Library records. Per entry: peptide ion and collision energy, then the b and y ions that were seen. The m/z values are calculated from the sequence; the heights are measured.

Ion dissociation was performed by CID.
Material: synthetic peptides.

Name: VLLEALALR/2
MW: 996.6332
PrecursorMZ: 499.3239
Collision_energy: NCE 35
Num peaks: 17
175.119 40 y1
213.160 370 b2
288.203 160 y2
326.244 120 b3
359.240 290 y3
393.248 280 y7^2
449.790 110 y8^2
455.286 150 b4
472.324 240 y4
526.324 110 b5
543.361 340 y5
639.408 190 b6
672.404 420 y6
710.445 110 b7
785.488 999 y7
823.529 60 b8
898.572 30 y8

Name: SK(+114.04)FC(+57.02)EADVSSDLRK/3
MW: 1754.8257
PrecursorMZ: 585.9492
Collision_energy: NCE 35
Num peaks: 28
309.682 10 y5^2
330.177 100 b2
353.198 70 y6^2
402.732 150 y7^2
416.298 100 y3
419.182 10 b6^2
460.246 40 y8^2
476.695 50 b7^2
477.246 80 b3
495.764 70 y9^2
526.229 20 b8^2
531.325 40 y4
560.286 140 y10^2
569.745 30 b9^2
618.357 90 y5
637.276 10 b4
640.301 150 y11^2
670.775 20 b11^2
705.389 280 y6
713.835 999 y12^2
766.319 40 b5
804.457 50 y7
805.367 50 b13^2
837.356 20 b6
919.484 30 y8
952.383 100 b7
990.521 20 y9
1051.451 20 b8

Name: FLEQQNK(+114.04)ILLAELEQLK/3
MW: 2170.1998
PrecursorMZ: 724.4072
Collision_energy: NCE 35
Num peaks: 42
259.153 10 y4^2
260.197 100 y2
261.160 120 b2
315.695 10 y5^2
380.216 10 y6^2
388.255 190 y3
390.202 110 b3
415.735 50 y7^2
472.277 100 y8^2
501.754 549 b7^2
517.298 470 y4
518.261 230 b4
528.819 70 y9^2
558.296 260 b8^2
585.361 80 y10^2
614.838 250 b9^2
630.382 450 y5
646.320 170 b5
671.380 589 b10^2
706.430 569 y11^2
706.898 470 b11^2
759.425 689 y6
760.362 360 b6
763.451 70 y12^2
771.420 380 b12^2
827.962 539 b13^2
830.462 999 y7
891.510 140 y14^2
892.483 370 b14^2
943.546 490 y8
956.031 500 y15^2
956.512 400 b15^2
1002.500 140 b7
1012.573 30 y16^2
1013.054 669 b16^2
1056.630 380 y9
1115.584 160 b8
1169.714 50 y10
1228.668 80 b9
1341.753 40 b10
1412.790 20 b11
1541.832 10 b12

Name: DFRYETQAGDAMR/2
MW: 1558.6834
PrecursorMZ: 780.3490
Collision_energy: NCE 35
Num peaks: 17
377.197 130 y3
419.204 10 b3
549.245 10 y5
620.282 20 y6
649.301 30 y11^2
711.310 40 b5
722.836 999 y12^2
748.341 190 y7
812.357 10 b6
849.388 60 y8
940.416 10 b7
978.431 20 y9
1011.453 10 b8
1068.474 80 b9
1141.494 60 y10
1183.501 160 b10
1385.579 20 b12

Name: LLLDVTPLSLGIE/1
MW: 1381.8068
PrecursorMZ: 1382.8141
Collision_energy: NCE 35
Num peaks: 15
455.286 10 b4
518.282 20 y5
554.355 20 b5
655.403 80 b6
728.419 999 y7
752.455 80 b7
829.467 290 y8
865.539 250 b8
928.535 40 y9
952.571 290 b9
1043.562 50 y10
1065.655 549 b10
1122.677 490 b11
1156.646 70 y11
1235.761 909 b12

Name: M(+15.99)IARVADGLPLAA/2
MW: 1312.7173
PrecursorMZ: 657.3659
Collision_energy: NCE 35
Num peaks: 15
371.229 500 y4
472.255 30 b9^2
484.313 20 y5
520.781 150 b10^2
527.306 30 y11^2
541.334 50 y6
577.324 300 b11^2
587.333 20 b5
612.842 609 b12^2
727.398 10 y8
773.397 60 b7
830.419 20 b8
943.503 999 b9
1053.605 10 y11
1153.640 20 b11

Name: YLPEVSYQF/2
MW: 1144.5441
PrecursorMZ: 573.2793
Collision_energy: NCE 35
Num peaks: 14
166.086 110 y1
277.155 100 b2
294.145 110 y2
374.207 20 b3
457.208 250 y3
503.250 120 b4
544.240 709 y4
602.318 999 b5
643.309 130 y5
689.350 330 b6
852.414 130 b7
869.404 90 y7
980.472 400 b8
982.488 10 y8

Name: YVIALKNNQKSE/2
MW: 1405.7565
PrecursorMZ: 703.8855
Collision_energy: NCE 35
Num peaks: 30
235.092 512 y2
263.139 461 b2
344.723 128 b6^2
360.170 77 y6^2
363.187 179 y3
376.223 333 b3
401.745 51 b7^2
424.217 26 y7^2
447.260 512 b4
458.766 26 b8^2
480.759 77 y8^2
491.246 102 y4
516.278 230 y9^2
522.795 102 b9^2
560.344 282 b5
572.820 999 y10^2
586.843 282 b10^2
605.289 230 y5
622.354 333 y11^2
630.359 615 b11^2
688.439 230 b6
719.332 410 y6
802.482 128 b7
847.427 692 y7
916.525 128 b8
960.511 589 y8
1031.548 615 y9
1044.584 435 b9
1144.632 307 y10
1172.679 179 b10

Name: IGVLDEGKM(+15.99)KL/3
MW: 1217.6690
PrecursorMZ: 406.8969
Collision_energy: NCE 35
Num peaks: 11
171.113 30 b2
270.181 20 b3
296.678 50 y5^2
361.199 60 y6^2
418.713 60 y7^2
475.255 130 y8^2
498.292 20 b5
524.789 340 y9^2
544.294 30 b10^2
553.300 999 y10^2
721.391 10 y6

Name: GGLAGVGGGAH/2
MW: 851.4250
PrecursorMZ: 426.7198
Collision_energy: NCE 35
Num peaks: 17
156.077 20 y1
227.114 10 y2
228.134 200 b3
284.135 50 y3
299.171 420 b4
341.157 260 y4
356.193 170 b5
369.698 130 y9^2
398.178 999 y5
455.261 689 b6
497.247 200 y6
512.283 140 b7
554.268 889 y7
569.304 40 b8
625.305 290 y8
626.326 80 b9
697.363 20 b10

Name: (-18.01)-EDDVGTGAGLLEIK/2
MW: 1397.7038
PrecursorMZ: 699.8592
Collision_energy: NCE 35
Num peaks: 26
227.066 20 b2
260.197 100 y2
342.093 50 b3
372.237 30 y7^2
389.239 180 y3
441.162 170 b4
498.183 70 b5
502.324 200 y4
529.316 70 y11^2
586.830 110 y12^2
599.231 230 b6
615.408 90 y5
644.343 20 y13^2
656.252 130 b7
672.429 999 y6
727.289 180 b8
743.466 90 y7
784.311 90 b9
800.488 400 y8
897.395 150 b10
901.535 90 y9
958.557 410 y10
1010.479 190 b11
1139.521 110 b12
1172.652 10 y12
1252.606 160 b13

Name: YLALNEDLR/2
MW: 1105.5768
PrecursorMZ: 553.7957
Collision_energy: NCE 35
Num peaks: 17
175.119 50 y1
277.155 380 b2
288.203 230 y2
348.192 230 b3
403.230 70 y3
415.722 40 y7^2
461.276 90 b4
472.264 50 y8^2
532.273 210 y4
575.319 30 b5
646.315 330 y5
704.361 20 b6
759.400 280 y6
819.388 160 b7
830.437 999 y7
932.472 30 b8
943.521 20 y8